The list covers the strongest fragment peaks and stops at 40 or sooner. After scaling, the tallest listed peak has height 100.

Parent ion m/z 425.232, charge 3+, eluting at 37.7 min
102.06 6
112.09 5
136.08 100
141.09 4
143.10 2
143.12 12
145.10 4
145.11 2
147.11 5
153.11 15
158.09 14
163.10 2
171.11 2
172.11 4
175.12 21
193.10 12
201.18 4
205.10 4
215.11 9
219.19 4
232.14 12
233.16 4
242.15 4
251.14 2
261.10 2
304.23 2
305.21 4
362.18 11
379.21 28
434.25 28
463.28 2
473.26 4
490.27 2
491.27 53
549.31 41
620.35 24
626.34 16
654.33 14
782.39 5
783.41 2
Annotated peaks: 175.12 [y1] | 232.14 [y2] | 379.21 [y3] | 549.31 [y5] | 620.35 [y6] | 783.41 [y7] | 434.25 [b1] | 491.27 [b2] | 654.33 [b3] | 782.39 [b5] | 158.09 [y1-NH3] | 215.11 [y2-NH3] | 362.18 [y3-NH3] | 473.26 [b2-H2O] | 463.28 [a2] | 626.34 [a3] | 143.12 [int GL-CO] | 171.11 [int GL] | 205.10 [int FG] | 242.15 [int AGL] | 102.06 [immonium E] | 112.09 [immonium R-NH3] | 136.08 [immonium Y] | 305.21 [tag ion]
Candidates, best first: {"(+304.21)-EGYAGLFGR": 0.99}
Modifications: an iTRAQ 8-plex tag on the N-terminus
Monoisotopic mass: 1272.6769 Da
Share of listed intensity explained: 86%
From protein: Mitochondrial carrier protein (PCOR1329_LOCUS81173, A0ABN9Y2V0)
Observed mass: 1272.674 Da

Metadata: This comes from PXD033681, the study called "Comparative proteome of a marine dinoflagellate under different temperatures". The material is from Prorocentrum donghaiense. Sample conditions: material: cells; medium: K medium in filtered seawater (30 psu); itraq mix: 19, 22, 25 and 28 °C, two biological replicates each. Protease used: trypsin. Fragmentation by HCD; spectra measured on Q Exactive.